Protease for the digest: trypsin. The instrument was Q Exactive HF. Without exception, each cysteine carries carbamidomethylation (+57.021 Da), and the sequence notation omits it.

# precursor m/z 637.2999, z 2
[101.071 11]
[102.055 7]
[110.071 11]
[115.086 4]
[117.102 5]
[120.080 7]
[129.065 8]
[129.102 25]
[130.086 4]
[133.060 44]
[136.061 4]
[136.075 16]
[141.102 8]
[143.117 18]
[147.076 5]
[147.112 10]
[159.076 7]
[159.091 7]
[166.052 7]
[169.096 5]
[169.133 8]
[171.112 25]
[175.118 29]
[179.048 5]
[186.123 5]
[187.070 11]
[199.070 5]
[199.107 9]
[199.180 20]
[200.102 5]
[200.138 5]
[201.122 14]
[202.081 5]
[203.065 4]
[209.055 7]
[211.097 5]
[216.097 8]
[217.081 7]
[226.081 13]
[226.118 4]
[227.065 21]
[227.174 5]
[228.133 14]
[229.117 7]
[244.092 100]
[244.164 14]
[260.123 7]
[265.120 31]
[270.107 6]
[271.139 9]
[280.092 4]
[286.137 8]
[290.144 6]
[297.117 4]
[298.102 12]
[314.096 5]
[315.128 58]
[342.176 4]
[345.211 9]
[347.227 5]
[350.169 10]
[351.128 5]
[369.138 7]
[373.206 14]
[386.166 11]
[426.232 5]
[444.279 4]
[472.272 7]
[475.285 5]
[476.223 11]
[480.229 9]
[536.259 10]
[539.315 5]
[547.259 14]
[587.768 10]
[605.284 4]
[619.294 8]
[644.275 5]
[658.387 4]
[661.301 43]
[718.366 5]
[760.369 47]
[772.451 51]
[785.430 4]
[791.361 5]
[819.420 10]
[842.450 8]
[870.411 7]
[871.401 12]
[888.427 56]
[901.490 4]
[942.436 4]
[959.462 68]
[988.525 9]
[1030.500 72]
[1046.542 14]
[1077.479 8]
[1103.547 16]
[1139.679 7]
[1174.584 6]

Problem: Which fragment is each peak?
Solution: 175.12 y1 +R; 290.14 y2 +D; 476.22 y3 +W; 547.26 y4 +A; 661.30 y5 +N; 760.37 y6 +V; 888.43 y7 +Q; 959.46 y8 +A; 1030.50 y9 +A; 244.09 b2 +DQ; 315.13 b3 +A; 386.17 b4 +A; 644.28 y5-NH3; 870.41 y7-H2O; 871.40 y7-NH3; 942.44 y8-NH3; 226.08 b2-H2O; 227.07 b2-NH3; 297.12 b3-H2O; 298.10 b3-NH3; 369.14 b4-NH3; 216.10 a2; 200.10 internal QA; 200.14 internal QV-CO; 228.13 internal QV; 271.14 internal QAA; 342.18 internal QVN; 101.07 immonium Q; 159.09 immonium W

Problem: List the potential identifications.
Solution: DQAAQVNAWDR
Estimated probability: 0.99

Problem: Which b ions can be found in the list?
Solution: b2, b3 and b4.

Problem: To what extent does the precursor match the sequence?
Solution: The theoretical m/z is 637.2996, which gives an error of +0.4 ppm.